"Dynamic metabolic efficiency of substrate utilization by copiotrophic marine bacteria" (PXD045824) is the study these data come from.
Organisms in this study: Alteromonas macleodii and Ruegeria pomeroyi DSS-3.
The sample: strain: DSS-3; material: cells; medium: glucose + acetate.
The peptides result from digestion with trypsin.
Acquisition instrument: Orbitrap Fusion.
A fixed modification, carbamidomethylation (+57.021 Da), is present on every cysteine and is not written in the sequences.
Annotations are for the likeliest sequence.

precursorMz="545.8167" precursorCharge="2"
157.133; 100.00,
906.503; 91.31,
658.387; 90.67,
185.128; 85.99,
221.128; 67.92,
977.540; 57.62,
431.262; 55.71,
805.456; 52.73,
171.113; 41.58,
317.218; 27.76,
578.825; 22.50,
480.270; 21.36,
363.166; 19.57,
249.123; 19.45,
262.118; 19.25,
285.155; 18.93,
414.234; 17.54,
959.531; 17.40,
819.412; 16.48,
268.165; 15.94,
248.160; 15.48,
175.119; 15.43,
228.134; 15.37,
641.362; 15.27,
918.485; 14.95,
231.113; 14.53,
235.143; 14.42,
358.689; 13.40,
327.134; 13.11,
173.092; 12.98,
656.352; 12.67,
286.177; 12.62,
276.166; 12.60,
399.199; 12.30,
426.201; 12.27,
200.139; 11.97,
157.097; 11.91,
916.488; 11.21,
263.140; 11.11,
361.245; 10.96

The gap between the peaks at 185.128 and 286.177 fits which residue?
Gap: 101.049 | Match: threonine (T) | Residue mass: 101.048

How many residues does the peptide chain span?
10 residues long.

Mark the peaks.
| m/z | ion |
|---|---|
| 157.133 | a2 |
| 906.503 | y8 |
| 658.387 | y6 |
| 185.128 | b2 |
| 221.128 | int(TF-CO) |
| 977.540 | y9 |
| 431.262 | y4 |
| 805.456 | y7 |
| 171.113 | int(GI) |
| 317.218 | y3 |
| 480.270 | y9-H2O++ |
| 363.166 | int(TFN) |
| 249.123 | int(TF) |
| 262.118 | int(FN) |
| 285.155 | int(ING) |
| 414.234 | y4-NH3 |
| 959.531 | y9-H2O |
| 268.165 | b3-H2O |
| 228.134 | int(NI) |
| 641.362 | y6-NH3 |
| 231.113 | int(TF-H2O) |
| 173.092 | int(AT) |
| 286.177 | b3 |
| 399.199 | int(NING) |
| 200.139 | int(NI-CO) |

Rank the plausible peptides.
IATFNINGIK
Confidence: very high

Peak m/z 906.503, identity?
m/z 906.503 = y8; the last 8 residues (TFNINGIK), charge 1+.

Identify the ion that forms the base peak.
For m/z 157.133, the assignment is a2: the first 2 residues (IA), charge 1+, minus CO.

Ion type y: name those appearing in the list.
y3, y4, y6, y7, y8 and y9.

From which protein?
Exodeoxyribonuclease III (xth, Q5LQI1, Ruegeria pomeroyi), residues 3 to 12.